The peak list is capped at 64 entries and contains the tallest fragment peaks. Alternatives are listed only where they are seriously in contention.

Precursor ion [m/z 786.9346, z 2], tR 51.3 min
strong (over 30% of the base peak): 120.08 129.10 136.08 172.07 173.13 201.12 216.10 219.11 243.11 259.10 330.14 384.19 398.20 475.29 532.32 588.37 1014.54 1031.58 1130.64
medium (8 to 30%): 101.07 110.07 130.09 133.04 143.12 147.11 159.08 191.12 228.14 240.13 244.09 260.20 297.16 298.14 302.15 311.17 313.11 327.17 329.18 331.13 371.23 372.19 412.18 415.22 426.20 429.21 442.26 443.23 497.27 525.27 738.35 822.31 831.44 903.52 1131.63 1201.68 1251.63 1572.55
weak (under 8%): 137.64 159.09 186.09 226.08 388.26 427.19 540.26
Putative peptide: LSGNAVQDSIISQLK (99%)
Modified residues: none
Formula: C67H117N19O24
Matched intensity: 67%
Bonds covered: 10 of 14
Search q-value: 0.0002
Source protein: Outer membrane protein beta-barrel domain-containing protein (TPE_2784, S6A5C7)
Measured neutral mass: 1571.855 Da
Residues the ladder does not order: L1-S2, G3-N4, D8-I10
Assigned peaks: imm(Q) at 101.07 | y1-H2O at 129.10 | y1-NH3 at 130.09 | y1 at 147.11 | internal-GN at 172.07 | a2 at 173.13 | internal-NA at 186.09 | b2 at 201.12 | internal-SQ at 216.10 | internal-VQ at 228.14 | b3-H2O at 240.13 | internal-GNA at 243.11 | internal-QD at 244.09 | internal-SGN at 259.10 | y2 at 260.20 | internal-ISQ-H2O at 311.17 | internal-QDS-H2O at 313.11 | internal-ISQ at 329.18 | internal-SGNA at 330.14 | internal-QDS at 331.13 | y3-NH3 at 371.23 | b4 at 372.19 | y3 at 388.26 | b5-NH3 at 426.20 | internal-IISQ at 442.26 | b5 at 443.23 | y4 at 475.29 | b6-NH3 at 525.27 | y5 at 588.37 | y8 at 903.52 | y9-NH3 at 1014.54 | y9 at 1031.58 | y10 at 1130.64 | y11 at 1201.68

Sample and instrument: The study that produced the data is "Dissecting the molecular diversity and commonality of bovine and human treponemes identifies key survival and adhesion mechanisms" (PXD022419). The sample: organism: Treponema pedis; material: cell pellet. Cleaved with trypsin. Data acquired on Q Exactive.